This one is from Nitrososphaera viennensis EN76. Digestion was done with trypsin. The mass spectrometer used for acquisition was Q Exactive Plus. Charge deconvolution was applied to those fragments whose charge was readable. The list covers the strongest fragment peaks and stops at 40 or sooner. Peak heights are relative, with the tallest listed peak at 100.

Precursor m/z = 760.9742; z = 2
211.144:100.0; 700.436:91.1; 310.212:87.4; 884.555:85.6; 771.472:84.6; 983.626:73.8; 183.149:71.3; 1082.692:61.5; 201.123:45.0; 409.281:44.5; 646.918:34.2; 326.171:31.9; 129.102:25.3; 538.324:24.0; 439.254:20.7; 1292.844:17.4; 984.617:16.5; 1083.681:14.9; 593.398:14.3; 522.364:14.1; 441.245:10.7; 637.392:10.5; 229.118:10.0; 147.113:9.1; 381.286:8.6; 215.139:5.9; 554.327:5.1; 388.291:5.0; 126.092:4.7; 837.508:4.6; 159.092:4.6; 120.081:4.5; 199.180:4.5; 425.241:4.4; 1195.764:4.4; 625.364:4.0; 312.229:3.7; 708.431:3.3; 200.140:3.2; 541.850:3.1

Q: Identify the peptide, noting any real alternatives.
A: DIPIVVLAPSQKLK [secure]

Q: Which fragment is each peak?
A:
147.113 → y1
388.291 → y3
700.436 → y6
771.472 → y7
884.555 → y8
983.626 → y9
1082.692 → y10
541.850 → y10++
646.918 → y12++
229.118 → b2
326.171 → b3
439.254 → b4
538.324 → b5
637.392 → b6
129.102 → y1-H2O
201.123 → a2
183.149 → internal IP-CO
211.144 → internal IP
310.212 → internal PIV
312.229 → internal IVV
409.281 → internal PIVV
441.245 → internal PSQK
522.364 → internal PIVVL
554.327 → internal PSQKL
593.398 → internal PIVVLA